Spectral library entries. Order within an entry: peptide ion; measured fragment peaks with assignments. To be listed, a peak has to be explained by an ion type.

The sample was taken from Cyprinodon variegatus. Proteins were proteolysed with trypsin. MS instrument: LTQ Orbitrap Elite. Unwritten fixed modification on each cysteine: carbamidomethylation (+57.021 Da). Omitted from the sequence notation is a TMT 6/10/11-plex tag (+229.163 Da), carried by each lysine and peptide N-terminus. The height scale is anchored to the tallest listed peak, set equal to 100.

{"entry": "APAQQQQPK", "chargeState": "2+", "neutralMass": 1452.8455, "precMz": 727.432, "x": [230.170, 273.213, 301.207, 376.277, 469.298, 473.329, 597.353, 601.388, 725.416, 840.473, 853.472], "relInt": [100, 32, 35, 12, 11, 67, 8, 11, 10, 14, 21], "ion": ["whole tag", "a1", "b1", "y1", "b3", "y2", "b4", "y3", "b5", "y5-NH3", "b6"]}
Reliability: 0.99

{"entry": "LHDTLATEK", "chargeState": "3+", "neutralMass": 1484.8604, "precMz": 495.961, "x": [230.170, 240.660, 343.254, 376.275, 452.318, 505.317, 595.339, 606.365, 668.392, 678.375, 696.386], "relInt": [38, 40, 22, 32, 42, 19, 100, 25, 18, 38, 53], "ion": ["whole tag", "b2++", "b1", "y1", "a2", "y2", "b3", "y3", "a4", "b4-H2O", "b4"]}
Reliability: 0.99